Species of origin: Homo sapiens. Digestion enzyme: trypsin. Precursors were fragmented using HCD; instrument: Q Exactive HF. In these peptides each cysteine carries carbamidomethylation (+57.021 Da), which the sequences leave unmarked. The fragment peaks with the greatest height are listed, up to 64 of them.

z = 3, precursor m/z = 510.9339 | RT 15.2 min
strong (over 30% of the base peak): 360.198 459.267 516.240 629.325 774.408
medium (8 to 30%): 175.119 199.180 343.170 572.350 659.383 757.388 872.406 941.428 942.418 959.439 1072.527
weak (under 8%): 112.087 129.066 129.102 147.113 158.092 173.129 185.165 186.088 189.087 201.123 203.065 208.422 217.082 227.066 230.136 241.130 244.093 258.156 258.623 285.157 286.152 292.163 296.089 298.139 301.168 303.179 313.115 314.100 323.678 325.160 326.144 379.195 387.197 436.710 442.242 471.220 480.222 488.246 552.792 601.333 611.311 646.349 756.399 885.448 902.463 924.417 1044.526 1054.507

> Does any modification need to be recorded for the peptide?
Negative.

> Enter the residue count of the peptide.
Peptide length = 13 residues.

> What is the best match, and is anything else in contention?
TREEIQDSLVGQR
Confidence: very high

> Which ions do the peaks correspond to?
- y4, 459.267
- y3, 360.198
- b4, 516.240
- b5, 629.325
- y7, 774.408
- y5, 572.350
- b7, 872.406
- y6, 659.383
- y1, 175.119
- b8, 959.439
- b8-18, 941.428
- b6, 757.388
- b9, 1072.527
- y3-17, 343.170
- b8-17, 942.418
- QD internal, 244.093
- y4-17, 442.242
- a5, 601.333
- SL-28 internal, 173.129
- a4, 488.246
- b7(2+), 436.710
- GQ internal, 186.088
- a9, 1044.526
- b8-18(2+), 471.220
- y7-18, 756.399
- b2-17, 241.130
- b2, 258.156
- y2-17, 286.152
- SL internal, 201.123
- b3, 387.197
- y8-17, 885.448
- y4(2+), 230.136
- DS internal, 203.065
- b9-18, 1054.507
- b5-18, 611.311
- immonium R-17, 112.087
- y8, 902.463
- b6(2+), 379.195
- VGQ internal, 285.157
- y2, 303.179
- y1-17, 158.092
- b8(2+), 480.222
- b4(2+), 258.623

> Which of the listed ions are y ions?
y1, y2, y3, y4, y5, y6, y7 and y8.

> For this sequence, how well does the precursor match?
Calculation gives m/z 510.9339, hence an error of +0.1 ppm.